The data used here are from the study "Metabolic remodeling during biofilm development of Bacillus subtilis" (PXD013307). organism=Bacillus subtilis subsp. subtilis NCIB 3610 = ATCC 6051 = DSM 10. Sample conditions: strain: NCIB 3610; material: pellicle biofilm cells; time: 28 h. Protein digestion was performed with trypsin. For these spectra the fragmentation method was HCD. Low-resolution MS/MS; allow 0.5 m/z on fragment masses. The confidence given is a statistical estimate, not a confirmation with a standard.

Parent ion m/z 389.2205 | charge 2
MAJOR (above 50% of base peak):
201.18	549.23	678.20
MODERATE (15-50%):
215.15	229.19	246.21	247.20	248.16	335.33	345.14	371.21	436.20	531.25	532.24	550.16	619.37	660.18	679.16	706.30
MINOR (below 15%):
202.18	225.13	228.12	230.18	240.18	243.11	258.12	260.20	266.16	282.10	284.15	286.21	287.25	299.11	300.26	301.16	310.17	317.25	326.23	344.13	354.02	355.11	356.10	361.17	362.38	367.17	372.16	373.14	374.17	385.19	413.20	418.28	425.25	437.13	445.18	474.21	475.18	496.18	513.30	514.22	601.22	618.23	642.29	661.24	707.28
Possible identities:
1) VELTSTK (prob. 0.99)
Modified residues: none
Molecular formula: C33H60N8O13
Monoisotopic mass: 776.4280 Da
Precursor error: -2.0 ppm
Explained intensity: 55%
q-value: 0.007
From protein: Branched-chain-amino-acid aminotransferase 2 (ilvK, P39576)
Position in protein: 8-14
Protein's organism: Bacillus subtilis
Stretches of unproven order: T6-K7
Annotation: 201.18 a2+, 229.19 b2+, 248.16 y2+, 317.25 y3-H2O+, 335.33 y3+, 418.28 y4-H2O+, 425.25 b4-H2O+, 436.20 y4+, 437.13 y4+ 13C, 531.25 y5-H2O+, 532.24 y5-NH3+, 549.23 y5+, 550.16 y5+ 13C, 678.20 y6+, 679.16 y6+ 13C